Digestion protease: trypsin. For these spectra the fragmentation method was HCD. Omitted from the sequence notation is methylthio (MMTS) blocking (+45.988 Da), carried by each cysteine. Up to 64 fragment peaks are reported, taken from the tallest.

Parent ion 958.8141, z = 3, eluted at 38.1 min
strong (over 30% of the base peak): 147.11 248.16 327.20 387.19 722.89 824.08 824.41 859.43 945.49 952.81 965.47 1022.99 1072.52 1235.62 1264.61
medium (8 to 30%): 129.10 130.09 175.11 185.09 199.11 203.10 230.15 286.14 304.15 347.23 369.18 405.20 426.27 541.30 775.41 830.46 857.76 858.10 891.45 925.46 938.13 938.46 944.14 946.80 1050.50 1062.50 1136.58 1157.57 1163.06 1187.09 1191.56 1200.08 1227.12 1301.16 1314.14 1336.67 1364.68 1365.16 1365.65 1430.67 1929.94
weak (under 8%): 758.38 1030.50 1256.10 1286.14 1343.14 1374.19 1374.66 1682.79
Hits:
- TTTTPTKVDPDTGDVVERGEPTTEVTK (0.99)
PTMs: none; Elemental formula: C120H200N32O49; Calculated monoisotopic mass: 2873.4142 Da; Share of listed intensity explained: 78%; Measured neutral mass: 2873.420 Da; Stretches of unproven order: P10-D11, T12-D14, V15-E20, P21-T23
Explained peaks: 129.10 = y1-H2O; 130.09 = y1-NH3; 147.11 = y1; 175.11 = a2; 185.09 = b2-H2O; 199.11 = internal TP; 203.10 = b2; 230.15 = y2-H2O; 248.16 = y2; 286.14 = b3-H2O; 304.15 = b3; 327.20 = internal PTK; 347.23 = y3; 387.19 = b4-H2O; 405.20 = b4; 426.27 = internal PTKV; 541.30 = internal PTKVD; 722.89 = y13²⁺; 775.41 = y7; 830.46 = b8; 857.76 = y24³⁺; 858.10 = y24³⁺ isotope; 859.43 = y16²⁺; 891.45 = y25³⁺; 945.49 = b9; 952.81 = precursor-H2O³⁺; 965.47 = y18²⁺; 1022.99 = y19²⁺; 1050.50 = b20²⁺; 1072.52 = y20²⁺; 1136.58 = y21²⁺; 1157.57 = b11; 1187.09 = y22²⁺; 1191.56 = b23-NH3²⁺; 1200.08 = b23²⁺; 1227.12 = y23-NH3²⁺; 1235.62 = y23²⁺; 1256.10 = b24-NH3²⁺; 1264.61 = b24²⁺; 1286.14 = y24²⁺; 1314.14 = b25²⁺; 1336.67 = y25²⁺; 1430.67 = b14; 1929.94 = y18